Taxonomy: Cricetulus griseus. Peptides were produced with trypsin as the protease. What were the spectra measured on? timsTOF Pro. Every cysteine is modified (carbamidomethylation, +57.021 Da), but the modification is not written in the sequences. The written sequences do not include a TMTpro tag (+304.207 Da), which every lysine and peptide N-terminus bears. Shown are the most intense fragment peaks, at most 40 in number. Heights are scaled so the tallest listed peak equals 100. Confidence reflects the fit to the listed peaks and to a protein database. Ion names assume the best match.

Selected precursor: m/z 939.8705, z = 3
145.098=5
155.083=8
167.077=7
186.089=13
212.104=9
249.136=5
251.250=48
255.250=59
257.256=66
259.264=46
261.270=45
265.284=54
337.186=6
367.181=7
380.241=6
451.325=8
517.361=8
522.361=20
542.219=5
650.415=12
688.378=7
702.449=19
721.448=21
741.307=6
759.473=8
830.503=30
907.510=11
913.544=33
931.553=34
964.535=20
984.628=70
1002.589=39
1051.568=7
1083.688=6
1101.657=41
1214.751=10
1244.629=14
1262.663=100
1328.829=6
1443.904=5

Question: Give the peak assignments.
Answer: 451.325 y1 +K; 522.361 y2 +A; 650.415 y3 +Q; 721.448 y4 +A; 907.510 y6 +GE; 964.535 y7 +G; 1051.568 y8 +S; 1262.663 y10 +PN; 688.378 y11++ +L; 517.361 b2 +LV; 702.449 b4 +GQ; 759.473 b5 +G; 830.503 b6 +A; 931.553 b7 +T; 1002.589 b8 +A; 1101.657 b9 +V; 1214.751 b10 +L; 913.544 b7-H2O; 186.089 GQ internal; 212.104 PN internal; 542.219 PNSGGE internal

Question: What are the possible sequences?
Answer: LVGQGATAVLLDLPNSGGEAQAK, probability 0.99